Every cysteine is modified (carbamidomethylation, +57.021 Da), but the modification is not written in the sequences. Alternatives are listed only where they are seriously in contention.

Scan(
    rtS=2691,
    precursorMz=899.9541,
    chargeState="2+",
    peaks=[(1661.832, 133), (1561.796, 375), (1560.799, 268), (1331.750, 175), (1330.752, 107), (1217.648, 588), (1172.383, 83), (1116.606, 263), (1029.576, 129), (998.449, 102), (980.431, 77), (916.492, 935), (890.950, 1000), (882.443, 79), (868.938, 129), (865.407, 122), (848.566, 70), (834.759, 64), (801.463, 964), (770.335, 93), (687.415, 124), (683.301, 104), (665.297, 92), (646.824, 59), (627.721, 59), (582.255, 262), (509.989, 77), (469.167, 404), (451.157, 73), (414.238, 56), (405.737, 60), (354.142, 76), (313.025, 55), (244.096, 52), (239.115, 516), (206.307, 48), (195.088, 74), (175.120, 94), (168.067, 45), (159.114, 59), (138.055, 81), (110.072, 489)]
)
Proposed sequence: HTDDLTSLN[Deamidated]NTLANIR
Confidence in the match: 99%
Modifications: deamidation on N9
Error: +4.4 ppm
Cleavages seen: 11 of 15
Protein match: Collectin-12 (COLEC12, Q5KU26)
Protein positions: 378-393
Species: Homo sapiens
Precursor neutral mass: 1797.894 Da
Stretches of unproven order: T11-I15
Peak labels: 110.072: immonium H | 175.120: y1 | 239.115: b2 | 354.142: b3 | 451.157: b4-18 | 469.167: b4 | 582.255: b5 | 665.297: b6-18 | 683.301: b6 | 687.415: y6 | 770.335: b7 | 801.463: y7 | 865.407: b8-18 | 890.950: precursor-18(2+) | 916.492: y8 | 980.431: b9-18 | 998.449: b9 | 1029.576: y9 | 1116.606: y10 | 1217.648: y11 | 1330.752: y12 | 1331.750: y12 13C | 1560.799: y14 | 1561.796: y14 13C | 1661.832: y15

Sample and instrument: Species: Homo sapiens. The peptides result from digestion with trypsin. Ions fragmented via HCD.